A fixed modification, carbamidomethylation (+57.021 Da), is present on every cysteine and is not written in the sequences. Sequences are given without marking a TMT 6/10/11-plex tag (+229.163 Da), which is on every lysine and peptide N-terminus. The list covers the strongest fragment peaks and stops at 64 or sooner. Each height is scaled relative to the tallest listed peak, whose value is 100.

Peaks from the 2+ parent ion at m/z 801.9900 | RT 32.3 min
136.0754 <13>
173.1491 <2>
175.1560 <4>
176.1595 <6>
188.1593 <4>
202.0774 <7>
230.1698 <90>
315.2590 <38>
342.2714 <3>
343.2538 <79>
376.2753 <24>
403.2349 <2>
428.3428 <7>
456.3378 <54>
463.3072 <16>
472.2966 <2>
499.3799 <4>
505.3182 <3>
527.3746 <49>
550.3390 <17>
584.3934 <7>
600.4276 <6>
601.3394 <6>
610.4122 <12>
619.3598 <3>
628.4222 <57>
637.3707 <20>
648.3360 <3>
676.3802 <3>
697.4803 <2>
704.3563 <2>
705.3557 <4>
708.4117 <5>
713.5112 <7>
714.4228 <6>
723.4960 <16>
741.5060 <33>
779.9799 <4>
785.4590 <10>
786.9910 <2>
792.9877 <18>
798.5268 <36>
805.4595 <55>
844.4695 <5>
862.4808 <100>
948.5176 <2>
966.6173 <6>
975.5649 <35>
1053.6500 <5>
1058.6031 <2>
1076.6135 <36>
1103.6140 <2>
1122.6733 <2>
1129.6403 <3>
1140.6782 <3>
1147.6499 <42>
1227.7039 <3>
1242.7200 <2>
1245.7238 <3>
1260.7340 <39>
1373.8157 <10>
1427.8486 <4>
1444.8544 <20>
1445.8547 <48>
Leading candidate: IIATLGPASSSK
Confidence: 90%
Elemental formula: C66[13C]8H129N15[15N]2O21
Monoisotopic mass: 1601.9758 Da
Precursor mass error: -6.5 ppm
Cleavages seen: 11 of 11
Precursor neutral mass: 1601.965 Da
Labelled peaks:
y1: 376.2753
y2: 463.3072
y3: 550.3390
y4: 637.3707
y5: 708.4117
y6: 805.4595
y6^2+: 403.2349
y7: 862.4808
y8: 975.5649
y9: 1076.6135
y10: 1147.6499
y11: 1260.7340
b1: 343.2538
b2: 456.3378
b3: 527.3746
b4: 628.4222
b5: 741.5060
b6: 798.5268
b8: 966.6173
b9: 1053.6500
b10: 1140.6782
b11: 1227.7039
y4-18: 619.3598
y7-18: 844.4695
y9-18: 1058.6031
y10-18: 1129.6403
y11-18: 1242.7200
b4-18: 610.4122
b5-18: 723.4960
b10-18: 1122.6733
a1: 315.2590
a2: 428.3428
a3: 499.3799
a4: 600.4276
a5: 713.5112
precursor-18^2+: 792.9877
intact tag: 230.1698

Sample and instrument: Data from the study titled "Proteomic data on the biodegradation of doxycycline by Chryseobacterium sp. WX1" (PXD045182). Source organism: Chryseobacterium sp. P567. Sample details: strain: WX1; material: cells; time: 24 h; medium: doxycycline degradation medium. The proteins were cleaved with trypsin. Spectra were recorded on Orbitrap Exploris 480 using HCD fragmentation.